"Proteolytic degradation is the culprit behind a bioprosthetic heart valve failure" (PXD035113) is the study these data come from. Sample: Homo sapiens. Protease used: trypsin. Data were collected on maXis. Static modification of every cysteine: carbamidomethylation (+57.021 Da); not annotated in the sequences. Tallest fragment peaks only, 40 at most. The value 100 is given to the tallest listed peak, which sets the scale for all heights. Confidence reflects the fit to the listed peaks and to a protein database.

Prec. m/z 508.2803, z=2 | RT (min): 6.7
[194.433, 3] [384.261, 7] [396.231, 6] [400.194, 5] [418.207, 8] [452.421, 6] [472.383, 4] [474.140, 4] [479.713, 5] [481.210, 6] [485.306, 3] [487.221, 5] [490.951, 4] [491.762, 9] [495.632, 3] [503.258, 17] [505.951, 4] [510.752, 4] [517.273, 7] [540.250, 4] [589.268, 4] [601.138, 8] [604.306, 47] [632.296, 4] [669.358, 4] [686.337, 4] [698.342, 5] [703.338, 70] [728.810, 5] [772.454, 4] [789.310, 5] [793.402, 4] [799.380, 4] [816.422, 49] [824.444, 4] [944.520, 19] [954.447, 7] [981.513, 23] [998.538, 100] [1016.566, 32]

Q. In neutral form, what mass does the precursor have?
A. 1014.546 Da. Working: subtract the proton mass 1.00728 from the m/z, then multiply by 2.

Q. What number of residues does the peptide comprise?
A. It contains 9 residues.

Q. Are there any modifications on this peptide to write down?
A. No, there is none to report.

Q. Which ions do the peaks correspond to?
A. y4 at 503.26, y5 +E at 632.30, y6 +A at 703.34, y7 +L at 816.42, y8 +K at 944.52, b4 at 384.26

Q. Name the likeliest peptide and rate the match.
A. AKLAEQAER - almost certain

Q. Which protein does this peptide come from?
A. 14-3-3 protein sigma (SFN, P31947), residues 10 to 18 (not unique: other genes encoding it, 4).